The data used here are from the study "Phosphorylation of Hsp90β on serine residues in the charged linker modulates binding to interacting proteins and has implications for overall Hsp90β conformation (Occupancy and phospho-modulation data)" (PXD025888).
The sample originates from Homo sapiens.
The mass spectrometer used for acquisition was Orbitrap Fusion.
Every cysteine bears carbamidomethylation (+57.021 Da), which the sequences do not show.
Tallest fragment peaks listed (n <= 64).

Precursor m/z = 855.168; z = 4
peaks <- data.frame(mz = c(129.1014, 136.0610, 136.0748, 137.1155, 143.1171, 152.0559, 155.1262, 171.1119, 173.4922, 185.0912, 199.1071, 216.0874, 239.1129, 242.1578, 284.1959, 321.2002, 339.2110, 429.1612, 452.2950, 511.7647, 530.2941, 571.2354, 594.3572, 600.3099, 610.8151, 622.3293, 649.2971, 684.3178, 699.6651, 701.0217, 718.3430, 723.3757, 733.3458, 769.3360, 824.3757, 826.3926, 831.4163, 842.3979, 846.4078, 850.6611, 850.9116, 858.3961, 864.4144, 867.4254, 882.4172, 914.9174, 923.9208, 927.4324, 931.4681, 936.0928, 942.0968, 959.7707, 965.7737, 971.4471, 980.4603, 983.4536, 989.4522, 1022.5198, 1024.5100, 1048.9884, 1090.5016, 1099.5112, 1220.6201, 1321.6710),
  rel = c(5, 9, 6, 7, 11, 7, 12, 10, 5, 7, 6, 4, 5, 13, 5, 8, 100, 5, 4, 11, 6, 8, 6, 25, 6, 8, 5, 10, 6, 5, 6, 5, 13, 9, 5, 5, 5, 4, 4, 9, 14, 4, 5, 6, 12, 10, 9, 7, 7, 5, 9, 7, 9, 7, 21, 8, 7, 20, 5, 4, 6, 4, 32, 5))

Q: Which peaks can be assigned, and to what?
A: 155.13 y1, 242.16 y2, 339.21 y3, 452.30 y4, 1022.52 y10, 511.76 y10^2+, 1220.62 y12, 610.82 y12^2+, 1321.67 y13, 171.11 b2, 284.20 b3, 622.33 b6, 723.38 b7, 867.43 b9, 649.30 b12^2+, 923.92 b17^2+, 980.46 b18^2+, 1048.99 b19^2+, 699.67 b19^3+, 1099.51 b20^2+, 733.35 b20^3+, 942.10 b26^3+, 965.77 b27^3+, 989.45 b28^3+, 137.12 y1-H2O, 321.20 y3-H2O, 600.31 b12-H3PO4^2+, 914.92 b17-H2O^2+, 931.47 b18-H3PO4^2+, 971.45 b18-H2O^2+, 1090.50 b20-H2O^2+, 143.12 a2, 850.66 p-H2O^4+, 850.91 p-NH3^4+, 185.09 internal SP, 199.11 internal TP, 239.11 internal HT, 429.16 internal PSED, 571.24 internal PSEDAA, 136.07 imm Y

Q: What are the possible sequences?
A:
* GLLSNHTGSPR[Label:13C(6)15N(4)]S[Phospho]PSTTYLHTPTPSEDAAIPSK[Label:13C(6)15N(2)] - 0.85
* GLLSNHTGS[Phospho]PR[Label:13C(6)15N(4)]SPSTTYLHTPTPSEDAAIPSK[Label:13C(6)15N(2)] - 0.10
These differ only in where the modification sits.

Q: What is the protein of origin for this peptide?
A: Chromatin assembly factor 1 subunit A (CHAF1A, Q13111), residues 764 to 795.

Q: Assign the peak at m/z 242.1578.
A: The peak at m/z 242.1578 belongs to y2, i.e. the last 2 residues (SK), charge 1+.

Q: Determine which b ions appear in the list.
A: b2, b3, b6, b7, b9, b12, b17, b18, b19, b20, b26, b27 and b28.

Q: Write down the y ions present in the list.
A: y1, y2, y3, y4, y10, y12 and y13.